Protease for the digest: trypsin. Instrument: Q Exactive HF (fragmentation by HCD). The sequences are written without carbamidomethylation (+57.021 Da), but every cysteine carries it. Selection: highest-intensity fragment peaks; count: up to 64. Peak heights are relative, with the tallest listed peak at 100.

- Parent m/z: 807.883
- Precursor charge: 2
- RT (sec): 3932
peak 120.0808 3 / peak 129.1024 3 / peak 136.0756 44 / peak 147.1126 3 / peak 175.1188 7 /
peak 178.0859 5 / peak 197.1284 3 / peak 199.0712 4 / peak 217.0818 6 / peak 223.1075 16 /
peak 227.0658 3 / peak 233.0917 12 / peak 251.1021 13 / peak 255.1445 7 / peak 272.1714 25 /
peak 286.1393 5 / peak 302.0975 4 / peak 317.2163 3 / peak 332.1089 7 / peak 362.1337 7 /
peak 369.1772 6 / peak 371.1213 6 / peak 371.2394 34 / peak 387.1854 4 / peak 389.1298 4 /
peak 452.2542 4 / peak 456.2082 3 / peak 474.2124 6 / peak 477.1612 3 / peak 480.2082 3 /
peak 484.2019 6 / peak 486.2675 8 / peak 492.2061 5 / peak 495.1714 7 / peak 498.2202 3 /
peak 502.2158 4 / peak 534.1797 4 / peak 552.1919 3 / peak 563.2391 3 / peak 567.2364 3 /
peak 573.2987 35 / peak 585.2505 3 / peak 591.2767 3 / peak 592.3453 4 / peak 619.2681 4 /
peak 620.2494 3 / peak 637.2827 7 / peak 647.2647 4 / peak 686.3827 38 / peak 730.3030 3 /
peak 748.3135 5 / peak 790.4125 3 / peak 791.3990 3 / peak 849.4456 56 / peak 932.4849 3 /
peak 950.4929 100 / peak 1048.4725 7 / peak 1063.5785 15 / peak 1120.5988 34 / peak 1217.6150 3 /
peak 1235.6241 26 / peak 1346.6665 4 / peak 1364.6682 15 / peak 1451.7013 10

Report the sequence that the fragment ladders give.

The precursor ion (m/z 807.883, charge 2+) has a neutral mass of 1613.751 Da.

Starting from water plus a proton (19.018), the y series reads from the C-terminus:
y1 175.1188: +156.1010 = R
y2 272.1714: +97.0526 = P
y3 371.2394: +99.0680 = V
y4 486.2675: +115.0281 = D
y5 573.2987: +87.0312 = S
y6 686.3827: +113.0840 = L/I
y7 849.4456: +163.0629 = Y
y8 950.4929: +101.0473 = T
y9 1063.5785: +113.0856 = L/I
y10 1120.5988: +57.0203 = G
y11 1235.6241: +115.0253 = D
y12 1364.6682: +129.0441 = E
y13 1451.7013: +87.0331 = S
Difference between MH+ and the last y ion: 163.06 = Y

The b series goes from the N-terminus, and its starting value is a proton (1.007):
b2 251.1021: +250.0948 = possibly S + Y
b4 495.1714: +244.0693 = possibly D + E, or M(+15.99) + P
b5 552.1919: +57.0205 = G

Peptide matched to the spectrum: YSEDGLTYLSDVPR, computed mass 1613.757 Da. The masses do not tell L from I, so that choice is not read from the ladders.

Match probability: 99%
Fragment matches: 950.4929 y8; 849.4456 y7; 136.0756 imm Y; 686.3827 y6; 573.2987 y5; 1120.5988 y10; 371.2394 y3; 1235.6241 y11; 272.1714 y2; 223.1075 a2; 1063.5785 y9; 1364.6682 y12; 251.1021 b2; 233.0917 b2-H2O; 1451.7013 y13; 486.2675 y4; 175.1188 y1; 362.1337 b3-H2O; 332.1089 int SED; 255.1445 y2-NH3; 495.1714 b4; 217.0818 int SE; 748.3135 b7-H2O; 286.1393 int DGL; 647.2647 b6-H2O; 389.1298 int SEDG; 1346.6665 y12-H2O; 302.0975 int EDG; 387.1854 int DGLT; 199.0712 int SE-H2O; 534.1797 b5-H2O; 477.1612 b4-H2O; 197.1284 int VP; 552.1919 b5; 932.4849 y8-H2O; 1217.6150 y11-H2O